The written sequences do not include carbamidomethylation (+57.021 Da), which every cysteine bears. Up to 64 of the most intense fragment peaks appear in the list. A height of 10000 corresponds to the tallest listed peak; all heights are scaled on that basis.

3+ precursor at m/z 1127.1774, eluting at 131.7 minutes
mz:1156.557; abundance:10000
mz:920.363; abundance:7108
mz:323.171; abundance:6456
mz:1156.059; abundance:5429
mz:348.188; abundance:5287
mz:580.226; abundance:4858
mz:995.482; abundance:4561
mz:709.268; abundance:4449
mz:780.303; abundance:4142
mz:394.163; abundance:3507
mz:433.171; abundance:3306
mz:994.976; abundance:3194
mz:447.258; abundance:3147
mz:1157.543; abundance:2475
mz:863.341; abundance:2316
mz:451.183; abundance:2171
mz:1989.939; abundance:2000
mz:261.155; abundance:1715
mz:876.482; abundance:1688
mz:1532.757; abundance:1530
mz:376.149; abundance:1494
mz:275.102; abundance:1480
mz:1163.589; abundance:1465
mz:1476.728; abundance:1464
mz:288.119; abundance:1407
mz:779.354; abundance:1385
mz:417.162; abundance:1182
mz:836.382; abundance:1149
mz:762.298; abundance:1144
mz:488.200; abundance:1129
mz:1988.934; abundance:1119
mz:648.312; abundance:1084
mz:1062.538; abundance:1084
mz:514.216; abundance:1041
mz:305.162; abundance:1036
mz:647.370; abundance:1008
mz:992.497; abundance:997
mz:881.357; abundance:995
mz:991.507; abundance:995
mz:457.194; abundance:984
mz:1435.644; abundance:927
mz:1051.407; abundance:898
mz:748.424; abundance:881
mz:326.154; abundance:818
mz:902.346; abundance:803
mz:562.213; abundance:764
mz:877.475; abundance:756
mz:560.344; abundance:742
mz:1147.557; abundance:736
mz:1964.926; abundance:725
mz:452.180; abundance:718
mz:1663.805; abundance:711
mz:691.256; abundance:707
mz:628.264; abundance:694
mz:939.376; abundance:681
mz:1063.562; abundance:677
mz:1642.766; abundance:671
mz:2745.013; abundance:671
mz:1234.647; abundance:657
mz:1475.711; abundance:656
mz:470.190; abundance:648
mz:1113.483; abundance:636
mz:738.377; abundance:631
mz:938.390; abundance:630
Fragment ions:
1156.56 y24^2 13C
920.36 b9-H2O
323.17 internal-PPQ
1156.06 y24^2
348.19 y4
580.23 b5
995.48 y21^2 13C
709.27 b6
780.30 b7
394.16 b3
433.17 b4-H2O
994.98 y21^2
447.26 y5
863.34 b8-H2O
451.18 b4
1989.94 y21 13C
261.16 y3
876.48 y9
1532.76 y17
376.15 b3-H2O
275.10 b2-H2O
1163.59 y12
288.12 internal-TGE
417.16 internal-TGEE
762.30 b7-H2O
1988.93 y21
1062.54 y11
514.22 internal-PPMMG
647.37 y7
881.36 b8
991.51 y10
457.19 internal-PPMM
1051.41 b10-H2O
748.42 y8
326.15 internal-MPP
562.21 b5-H2O
560.34 y6
1147.56 y24-NH3^2
1663.81 y18
691.26 b6-H2O
1234.65 y13
1475.71 y16
738.38 y16^2
938.39 b9
Possible peptides:
  [+42.0106]-SYTGEEATGMPPQPPMMGPGSATADQTSIVSGGK 99%
Modifications: acetylation on the N-terminus; Monoisotopic mass: 3378.5054 Da; Error: +1.5 ppm; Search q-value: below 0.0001; Source protein: Histone H2A (LtaPh_1703000, A0A640KDC8); Organism: Leishmania tarentolae; Observed mass: 3378.510 Da; Order not fixed by the main ion series: S1-T3, P11-Q13, P14-M16, P19-S21, G32-K34

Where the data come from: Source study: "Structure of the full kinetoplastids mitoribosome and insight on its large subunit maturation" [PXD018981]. The study covers Leishmania tarentolae and Trypanosoma cruzi cruzi. Peptides were produced with trypsin as the protease. These are HCD spectra acquired on Q Exactive.